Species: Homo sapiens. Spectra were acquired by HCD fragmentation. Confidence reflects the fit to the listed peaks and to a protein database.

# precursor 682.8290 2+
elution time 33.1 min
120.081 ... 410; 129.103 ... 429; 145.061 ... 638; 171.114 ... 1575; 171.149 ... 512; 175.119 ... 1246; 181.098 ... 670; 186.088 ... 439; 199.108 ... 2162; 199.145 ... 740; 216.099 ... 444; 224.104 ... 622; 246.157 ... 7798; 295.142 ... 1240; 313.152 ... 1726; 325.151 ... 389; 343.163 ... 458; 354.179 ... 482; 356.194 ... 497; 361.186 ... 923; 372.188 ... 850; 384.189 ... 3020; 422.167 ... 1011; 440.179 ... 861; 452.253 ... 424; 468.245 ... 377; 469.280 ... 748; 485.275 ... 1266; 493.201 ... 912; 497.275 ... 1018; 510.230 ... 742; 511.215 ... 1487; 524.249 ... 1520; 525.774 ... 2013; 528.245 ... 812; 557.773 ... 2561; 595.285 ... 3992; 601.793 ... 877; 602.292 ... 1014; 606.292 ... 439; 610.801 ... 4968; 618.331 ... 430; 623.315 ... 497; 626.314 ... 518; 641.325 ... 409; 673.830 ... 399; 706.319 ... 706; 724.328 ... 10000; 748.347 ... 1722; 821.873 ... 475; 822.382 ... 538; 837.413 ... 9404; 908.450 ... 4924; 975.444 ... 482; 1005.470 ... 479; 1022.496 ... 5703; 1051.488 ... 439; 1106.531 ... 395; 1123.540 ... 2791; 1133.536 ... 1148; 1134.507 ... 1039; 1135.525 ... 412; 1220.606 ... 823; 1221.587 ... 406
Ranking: {"GSPTNAIEAYDAR": 0.99}
Modified residues: none | Formula: C57H89N17O22 | Matched intensity: 78% | Protein: Kelch-like protein 10 (KLHL10, Q6JEL2) | Position in protein: 302-314 | Organism: Homo sapiens
Fragment assignments: b2 at 145.061, int. PT-CO at 171.114, y1 at 175.119, int. PT-H2O at 181.098, int. NA at 186.088, int. PT at 199.108, int. TN at 216.099, b3-H2O at 224.104, y2 at 246.157, int. PTN-H2O at 295.142, int. PTN at 313.152, b4-H2O at 325.151, b4 at 343.163, y3 at 361.186, int. PTNA at 384.189, b5-NH3 at 440.179, int. PTNAI at 497.275, b6-H2O at 510.230, b6-NH3 at 511.215, y4 at 524.249, b6 at 528.245, y5 at 595.285, y11-H2O²⁺ at 601.793, y11-NH3²⁺ at 602.292, y11²⁺ at 610.801, b7-H2O at 623.315, int. PTNAIE at 626.314, b7 at 641.325, y6-H2O at 706.319, y6 at 724.328, y7 at 837.413, y8 at 908.450, y9-NH3 at 1005.470, y9 at 1022.496, y10 at 1123.540, y11 at 1220.606